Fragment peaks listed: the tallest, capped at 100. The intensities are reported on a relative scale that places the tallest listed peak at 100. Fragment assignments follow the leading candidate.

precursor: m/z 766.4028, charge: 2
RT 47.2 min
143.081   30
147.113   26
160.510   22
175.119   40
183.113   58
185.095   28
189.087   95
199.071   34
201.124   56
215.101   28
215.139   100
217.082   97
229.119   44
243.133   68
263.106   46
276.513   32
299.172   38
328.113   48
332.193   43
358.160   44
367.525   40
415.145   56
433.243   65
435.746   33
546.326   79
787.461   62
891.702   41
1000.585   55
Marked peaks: 147.113 -> y1 +K | 332.193 -> y3 +GQ | 433.243 -> y4 +T | 546.326 -> y5 +L | 787.461 -> y7 +LQ | 1000.585 -> y10 +AAA | 217.082 -> b2 +SE | 199.071 -> b2-H2O | 328.113 -> b3-H2O | 415.145 -> b4-H2O | 189.087 -> a2 | 143.081 -> internal-AA | 215.139 -> internal-LT
Peptide call: SEESVAAALQLTGQK
Posterior probability: 0.99
Precursor mass error: +1.4 ppm; Bond coverage: 7 of 14; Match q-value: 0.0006; Taxon: Madurella mycetomatis; Measured neutral mass: 1530.791 Da

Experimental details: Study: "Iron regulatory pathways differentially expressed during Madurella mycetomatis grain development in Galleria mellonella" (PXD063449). The sample derives from Madurella mycetomatis. The sample: strain: MM55; material: mycelia; treatment: iron limitation; time: 7 days; medium: iron-deplete yeast nitrogen base with glucose and glutamine, pH 6.5; extract: SDS lysate, FASP tryptic digest. Digestion protease: trypsin. MS/MS on Q Exactive, fragmentation by HCD.